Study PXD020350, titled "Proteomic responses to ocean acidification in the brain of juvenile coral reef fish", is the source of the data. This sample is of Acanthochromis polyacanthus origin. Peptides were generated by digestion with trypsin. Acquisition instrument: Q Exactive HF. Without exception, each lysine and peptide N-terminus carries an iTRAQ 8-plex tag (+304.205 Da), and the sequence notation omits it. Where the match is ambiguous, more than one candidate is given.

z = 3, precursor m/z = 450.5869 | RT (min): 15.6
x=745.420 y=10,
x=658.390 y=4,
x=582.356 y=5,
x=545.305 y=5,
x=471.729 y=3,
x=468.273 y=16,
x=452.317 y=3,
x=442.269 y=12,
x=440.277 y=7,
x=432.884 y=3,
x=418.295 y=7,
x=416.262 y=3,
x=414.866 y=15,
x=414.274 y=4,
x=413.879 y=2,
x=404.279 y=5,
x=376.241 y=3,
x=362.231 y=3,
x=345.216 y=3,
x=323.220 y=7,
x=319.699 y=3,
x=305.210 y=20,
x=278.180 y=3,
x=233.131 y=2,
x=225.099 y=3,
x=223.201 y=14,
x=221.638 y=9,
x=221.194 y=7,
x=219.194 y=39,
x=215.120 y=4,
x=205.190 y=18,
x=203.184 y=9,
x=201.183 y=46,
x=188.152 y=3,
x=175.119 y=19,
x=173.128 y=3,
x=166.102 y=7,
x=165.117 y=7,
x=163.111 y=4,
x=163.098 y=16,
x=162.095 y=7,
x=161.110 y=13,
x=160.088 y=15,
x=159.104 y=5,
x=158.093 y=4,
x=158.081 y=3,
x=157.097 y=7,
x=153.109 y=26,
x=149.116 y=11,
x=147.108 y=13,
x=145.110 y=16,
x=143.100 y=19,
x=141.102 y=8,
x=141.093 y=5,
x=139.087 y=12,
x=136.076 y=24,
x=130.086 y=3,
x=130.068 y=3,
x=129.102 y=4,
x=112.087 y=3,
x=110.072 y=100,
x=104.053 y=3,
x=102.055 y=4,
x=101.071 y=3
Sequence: YHSLEQLR, very high
Modified residues: only the fixed ones | Molecular formula: C53[13C]7H96N17[15N]O17 | Matched intensity: 33% | Cleavages seen: 6 of 7 | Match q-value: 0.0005 | Observed mass: 1348.739 Da | Stretches of unproven order: Q6-L7
Peak identities: 101.071 -> Imm-Q, 102.055 -> Imm-E, 110.072 -> Imm-H, 112.087 -> Imm-R-NH3, 136.076 -> Imm-Y, 158.093 -> y1-NH3, 175.119 -> y1, 305.210 -> intact tag, 416.262 -> y3, 440.277 -> a1, 468.273 -> b1, 545.305 -> y4, 658.390 -> y5, 745.420 -> y6